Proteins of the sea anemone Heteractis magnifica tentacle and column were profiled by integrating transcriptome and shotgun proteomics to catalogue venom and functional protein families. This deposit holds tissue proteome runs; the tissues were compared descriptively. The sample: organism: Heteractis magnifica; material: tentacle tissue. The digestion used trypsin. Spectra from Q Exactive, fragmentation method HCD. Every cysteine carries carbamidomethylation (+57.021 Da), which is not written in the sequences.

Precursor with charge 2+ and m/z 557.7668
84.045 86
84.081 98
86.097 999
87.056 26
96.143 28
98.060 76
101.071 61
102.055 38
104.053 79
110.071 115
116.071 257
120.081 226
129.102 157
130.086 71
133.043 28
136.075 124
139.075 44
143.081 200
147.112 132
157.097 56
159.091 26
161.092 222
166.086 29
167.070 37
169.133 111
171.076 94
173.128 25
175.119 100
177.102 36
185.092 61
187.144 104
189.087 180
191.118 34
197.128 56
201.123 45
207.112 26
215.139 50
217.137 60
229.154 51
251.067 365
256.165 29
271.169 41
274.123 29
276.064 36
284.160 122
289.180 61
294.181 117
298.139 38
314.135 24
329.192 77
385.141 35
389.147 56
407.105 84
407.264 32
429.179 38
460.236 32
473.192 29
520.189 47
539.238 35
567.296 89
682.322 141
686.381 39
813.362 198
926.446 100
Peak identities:
147.11  y1
294.18  y2
407.26  y3
567.30  y4
682.32  y5
813.36  y6
926.45  y7
189.09  b2
129.10  y1-18
130.09  y1-17
171.08  b2-18
284.16  b3-18
161.09  a2
187.14  internal-TL-28
197.13  internal-TL-18
215.14  internal-TL
274.12  internal-CL
276.06  internal-DC
389.15  internal-DCL
407.11  internal-MDC
520.19  internal-LMDC
84.08  imm. K-17
86.10  imm. L/I
104.05  imm. M
120.08  imm. F
133.04  imm. C(cam)
ID: STLMDCLFK
Probability: 99%
Elemental formula: C48H79N11O15S2
Theoretical neutral mass: 1113.5199 Da
Precursor error: -0.7 ppm
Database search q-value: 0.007
Observed mass: 1113.519 Da
Residues the ladder does not order: S1-T2